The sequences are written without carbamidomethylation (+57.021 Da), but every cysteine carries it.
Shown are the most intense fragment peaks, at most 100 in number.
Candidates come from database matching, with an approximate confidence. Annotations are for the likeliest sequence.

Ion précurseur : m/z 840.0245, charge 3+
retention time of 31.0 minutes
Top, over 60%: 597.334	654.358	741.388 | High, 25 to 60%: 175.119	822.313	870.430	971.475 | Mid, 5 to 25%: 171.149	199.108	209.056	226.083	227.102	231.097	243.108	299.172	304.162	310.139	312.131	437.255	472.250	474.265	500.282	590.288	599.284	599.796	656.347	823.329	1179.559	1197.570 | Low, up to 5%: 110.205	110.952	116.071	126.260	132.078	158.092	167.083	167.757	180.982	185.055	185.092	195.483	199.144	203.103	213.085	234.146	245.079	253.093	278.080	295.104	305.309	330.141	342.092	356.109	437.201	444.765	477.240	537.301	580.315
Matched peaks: 741.388 -> y7, 597.334 -> y5, 654.358 -> y6, 971.475 -> y9, 870.430 -> y8, 175.119 -> y1, 227.102 -> int. PE, 299.172 -> y5++, 243.108 -> b2, 500.282 -> y4, 226.083 -> b2-NH3, 1197.570 -> y11, 590.288 -> y11-H2O++, 199.108 -> int. PE-CO, 599.284 -> y11++, 304.162 -> y2, 231.097 -> int. ET, 312.131 -> b3-H2O, 1179.559 -> y11-H2O, 477.240 -> y9-H2O++, 203.103 -> int. ET-CO, 330.141 -> b3, 580.315 -> y5-NH3, 213.085 -> int. DP, 245.079 -> int. ED, 185.092 -> int. DP-CO, 158.092 -> y1-NH3
Suggested sequence: NQSWNSSGSEEDPETESGPPVER (99%)
Mods: none
Chemical formula: C102H152N30O45
Bonds covered: 11 of 22
Protein: Ceramide transfer protein (CERT1, Q9Y5P4)
Precursor neutral mass: 2517.052 Da
Order taken from the database: N1-Q2, W4-D12, P13-E14, P20-V21

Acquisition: The sample was taken from Homo sapiens. The peptide ions were fragmented by HCD.